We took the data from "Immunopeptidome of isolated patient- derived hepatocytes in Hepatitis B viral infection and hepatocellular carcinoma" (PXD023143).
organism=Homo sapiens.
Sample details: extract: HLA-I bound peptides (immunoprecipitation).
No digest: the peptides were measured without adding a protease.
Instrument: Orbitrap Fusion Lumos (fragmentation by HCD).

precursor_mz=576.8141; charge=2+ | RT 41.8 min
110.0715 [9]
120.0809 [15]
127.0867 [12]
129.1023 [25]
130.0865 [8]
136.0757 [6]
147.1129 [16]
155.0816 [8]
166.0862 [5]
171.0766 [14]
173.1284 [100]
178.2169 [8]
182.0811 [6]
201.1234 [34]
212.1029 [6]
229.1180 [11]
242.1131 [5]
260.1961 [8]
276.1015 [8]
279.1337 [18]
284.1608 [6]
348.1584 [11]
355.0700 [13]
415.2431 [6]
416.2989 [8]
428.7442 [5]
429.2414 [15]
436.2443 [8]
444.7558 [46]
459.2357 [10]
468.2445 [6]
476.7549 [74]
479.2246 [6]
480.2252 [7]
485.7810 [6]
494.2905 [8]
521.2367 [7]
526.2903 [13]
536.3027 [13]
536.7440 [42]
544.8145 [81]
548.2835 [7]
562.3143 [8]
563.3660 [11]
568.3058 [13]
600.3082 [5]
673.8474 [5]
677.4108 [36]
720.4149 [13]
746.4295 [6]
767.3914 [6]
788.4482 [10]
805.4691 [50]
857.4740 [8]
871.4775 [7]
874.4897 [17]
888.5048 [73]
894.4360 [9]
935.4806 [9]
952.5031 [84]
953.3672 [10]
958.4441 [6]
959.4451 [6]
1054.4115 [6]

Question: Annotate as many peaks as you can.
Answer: 147.1129 (y1 +K), 260.1961 (y2 +L), 416.2989 (y3 +R), 563.3660 (y4 +F), 677.4108 (y5 +N), 805.4691 (y6 +Q), 952.5031 (y7 +M(ox)), 476.7549 (y7++), 526.2903 (y8++ +V), 201.1234 (b2 +TV), 348.1584 (b3 +M(ox)), 129.1023 (y1-H2O), 130.0865 (y1-NH3), 788.4482 (y6-NH3), 888.5048 (y7-CH4SO), 935.4806 (y7-NH3), 444.7558 (y7-CH4SO++), 468.2445 (y7-NH3++), 494.2905 (y8-CH4SO++), 284.1608 (b3-CH4SO), 173.1284 (a2), 544.8145 (precursor-CH4SO++), 568.3058 (precursor-NH3++), 276.1015 (internal-M(ox)Q), 120.0809 (imm. F)

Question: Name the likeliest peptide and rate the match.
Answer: TVM(ox)QNFRLK (prob. 99%)

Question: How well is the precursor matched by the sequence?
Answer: Compared with the calculated m/z (576.8133), the error amounts to +1.3 ppm.

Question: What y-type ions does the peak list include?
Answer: y1, y2, y3, y4, y5, y6, y7 and y8.